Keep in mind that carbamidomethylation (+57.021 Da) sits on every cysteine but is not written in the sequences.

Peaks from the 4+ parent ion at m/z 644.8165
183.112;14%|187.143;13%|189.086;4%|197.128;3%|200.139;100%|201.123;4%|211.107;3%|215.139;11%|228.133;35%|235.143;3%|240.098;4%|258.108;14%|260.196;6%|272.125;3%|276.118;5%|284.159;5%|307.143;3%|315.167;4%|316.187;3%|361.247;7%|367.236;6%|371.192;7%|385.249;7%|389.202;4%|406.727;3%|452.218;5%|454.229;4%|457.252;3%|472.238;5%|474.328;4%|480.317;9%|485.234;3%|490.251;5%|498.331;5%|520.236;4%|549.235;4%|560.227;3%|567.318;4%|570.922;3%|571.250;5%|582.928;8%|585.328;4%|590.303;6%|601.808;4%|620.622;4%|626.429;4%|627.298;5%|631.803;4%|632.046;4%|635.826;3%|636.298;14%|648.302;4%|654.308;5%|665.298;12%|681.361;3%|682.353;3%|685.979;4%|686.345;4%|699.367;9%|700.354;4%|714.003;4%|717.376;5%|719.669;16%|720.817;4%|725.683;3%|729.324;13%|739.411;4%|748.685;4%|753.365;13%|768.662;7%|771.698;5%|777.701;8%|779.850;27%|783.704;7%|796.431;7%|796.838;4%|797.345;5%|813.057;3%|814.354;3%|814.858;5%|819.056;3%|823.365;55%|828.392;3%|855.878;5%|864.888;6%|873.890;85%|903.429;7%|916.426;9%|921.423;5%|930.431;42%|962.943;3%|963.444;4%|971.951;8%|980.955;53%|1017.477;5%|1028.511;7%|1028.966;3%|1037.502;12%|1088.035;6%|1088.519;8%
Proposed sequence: NLSSTLTLTSTQYNSHKEYTCK (confidence 0.99)
Mods: only the fixed ones | Chemical formula: C109H174N30O40S | Theoretical neutral mass: 2575.2224 Da | Share of listed intensity explained: 66% | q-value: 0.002 | Observed mass: 2575.237 Da | Residues the ladder does not order: N1-L2, Y13-H16, K17-E18, Y19-T20, C21-K22
Labelled peaks: 200.139 (a2), 873.890 (y14²⁺), 823.365 (y13²⁺), 980.955 (y16²⁺), 930.431 (y15²⁺), 228.133 (b2), 779.850 (y12²⁺), 258.108 (internal-SST-H2O), 183.112 (internal-LS-H2O), 187.143 (internal-TL-CO), 729.324 (y11²⁺), 665.298 (y10²⁺), 1037.502 (y17²⁺), 215.139 (internal-TL), 699.367 (b7-H2O), 971.951 (y16-H2O²⁺), 582.928 (y14³⁺), 783.704 (y20³⁺), 864.888 (y14-H2O²⁺), 921.423 (y15-H2O²⁺), 717.376 (b7), 276.118 (internal-SST), 654.308 (y16³⁺), 814.858 (y13-NH3²⁺), 571.250 (y4), 700.354 (b7-NH3), 720.817 (y11-NH3²⁺), 201.123 (internal-LS), 315.167 (b3), 189.086 (internal-ST), 520.236 (y12³⁺), 620.622 (y15³⁺), 389.202 (internal-LSST), 197.128 (internal-TL-H2O), 828.392 (y6), 307.143 (y2), 485.234 (b5-H2O), 211.107 (b2-NH3), 725.683 (y18³⁺), 316.187 (internal-TLT), 814.354 (y13-H2O²⁺)

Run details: Sample origin: Mus musculus. Digest: trypsin. Instrument: Orbitrap Exploris 480, HCD.